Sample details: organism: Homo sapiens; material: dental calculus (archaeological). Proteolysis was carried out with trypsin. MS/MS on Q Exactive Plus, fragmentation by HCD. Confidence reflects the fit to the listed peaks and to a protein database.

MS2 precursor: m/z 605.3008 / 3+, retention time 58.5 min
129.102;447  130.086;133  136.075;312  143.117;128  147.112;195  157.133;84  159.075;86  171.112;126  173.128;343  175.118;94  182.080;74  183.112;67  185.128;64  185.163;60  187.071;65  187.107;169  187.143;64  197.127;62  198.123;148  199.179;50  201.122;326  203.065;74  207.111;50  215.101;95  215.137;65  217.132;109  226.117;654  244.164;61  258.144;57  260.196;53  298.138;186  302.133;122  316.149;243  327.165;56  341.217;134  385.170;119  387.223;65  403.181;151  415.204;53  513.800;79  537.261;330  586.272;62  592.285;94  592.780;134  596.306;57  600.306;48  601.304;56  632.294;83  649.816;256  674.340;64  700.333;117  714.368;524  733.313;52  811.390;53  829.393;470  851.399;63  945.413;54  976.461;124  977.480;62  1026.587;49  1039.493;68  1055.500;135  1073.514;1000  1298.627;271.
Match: ISDVTPQPFN(+0.98)GC(+57.02)RPPK
Match confidence: firm
Chemical formula: C79H124N22O25S | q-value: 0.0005
Peak labels:
147.112  y1
244.164  y2
341.217  y3
171.112  y3 2+
714.368  y6
829.393  y7
415.204  y7 2+
976.461  y8
1073.514  y9
537.261  y9 2+
1298.627  y11
649.816  y11 2+
700.333  y12 2+
201.122  b2
316.149  b3
129.102  y1-H2O
130.086  y1-NH3
592.780  y10-NH3 2+
183.112  b2-H2O
298.138  b3-H2O
173.128  a2
187.107  internal DV-CO
198.123  internal PQ-CO
203.065  internal SD
215.101  internal DV
226.117  internal PQ
302.133  internal SDV
327.165  internal TPQ
403.181  internal SDVT